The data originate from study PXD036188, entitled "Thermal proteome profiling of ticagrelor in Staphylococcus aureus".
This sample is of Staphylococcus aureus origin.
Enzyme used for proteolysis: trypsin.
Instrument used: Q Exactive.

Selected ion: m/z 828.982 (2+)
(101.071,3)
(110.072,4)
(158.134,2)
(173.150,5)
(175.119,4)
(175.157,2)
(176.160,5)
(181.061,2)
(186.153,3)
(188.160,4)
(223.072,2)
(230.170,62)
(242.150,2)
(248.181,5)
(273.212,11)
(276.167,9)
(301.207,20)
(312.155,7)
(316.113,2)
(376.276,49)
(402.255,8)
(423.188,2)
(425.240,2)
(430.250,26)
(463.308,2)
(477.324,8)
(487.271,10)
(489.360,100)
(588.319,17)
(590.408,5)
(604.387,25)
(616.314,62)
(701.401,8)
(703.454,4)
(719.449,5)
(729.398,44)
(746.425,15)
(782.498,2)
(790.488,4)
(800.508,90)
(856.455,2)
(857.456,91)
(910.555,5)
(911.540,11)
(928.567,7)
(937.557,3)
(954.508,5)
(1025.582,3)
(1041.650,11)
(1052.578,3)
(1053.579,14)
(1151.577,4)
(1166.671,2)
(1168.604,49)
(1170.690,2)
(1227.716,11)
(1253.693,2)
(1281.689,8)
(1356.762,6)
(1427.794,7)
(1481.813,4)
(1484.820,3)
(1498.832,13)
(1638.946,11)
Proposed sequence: (tmt)-AEGELQPVDIK(tmt) 99%
Modifications: a TMT 6/10/11-plex tag on the N-terminus and a TMT 6/10/11-plex tag on K11 | Intensity explained: 85% | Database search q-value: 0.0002 | Stretches of unproven order: none
Ions assigned:
(101.071,3) (imm. Q)
(110.072,4) (none)
(158.134,2) (none)
(173.150,5) (none)
(175.119,4) (none)
(175.157,2) (none)
(176.160,5) (none)
(181.061,2) (none)
(186.153,3) (none)
(188.160,4) (none)
(223.072,2) (none)
(230.170,62) (tag ion)
(242.150,2) (internal LQ)
(248.181,5) (none)
(273.212,11) (a(1))
(276.167,9) (none)
(301.207,20) (b(1))
(312.155,7) (internal PVD)
(316.113,2) (internal EGE)
(376.276,49) (y(1))
(402.255,8) (a(2))
(423.188,2) (none)
(425.240,2) (internal PVDI)
(430.250,26) (b(2))
(463.308,2) (none)
(477.324,8) (none)
(487.271,10) (b(3))
(489.360,100) (y(2))
(588.319,17) (a(4))
(590.408,5) (none)
(604.387,25) (y(3))
(616.314,62) (b(4))
(701.401,8) (a(5))
(703.454,4) (y(4))
(719.449,5) (none)
(729.398,44) (b(5))
(746.425,15) (none)
(782.498,2) (y(5)-H2O)
(790.488,4) (none)
(800.508,90) (y(5))
(856.455,2) (none)
(857.456,91) (b(6))
(910.555,5) (y(6)-H2O)
(911.540,11) (y(6)-NH3)
(928.567,7) (y(6))
(937.557,3) (none)
(954.508,5) (b(7))
(1025.582,3) (a(8))
(1041.650,11) (y(7))
(1052.578,3) (none)
(1053.579,14) (b(8))
(1151.577,4) (b(9)-NH3)
(1166.671,2) (none)
(1168.604,49) (b(9))
(1170.690,2) (y(8))
(1227.716,11) (y(9))
(1253.693,2) (a(10))
(1281.689,8) (b(10))
(1356.762,6) (y(10))
(1427.794,7) (none)
(1481.813,4) (none)
(1484.820,3) (none)
(1498.832,13) (none)
(1638.946,11) (none)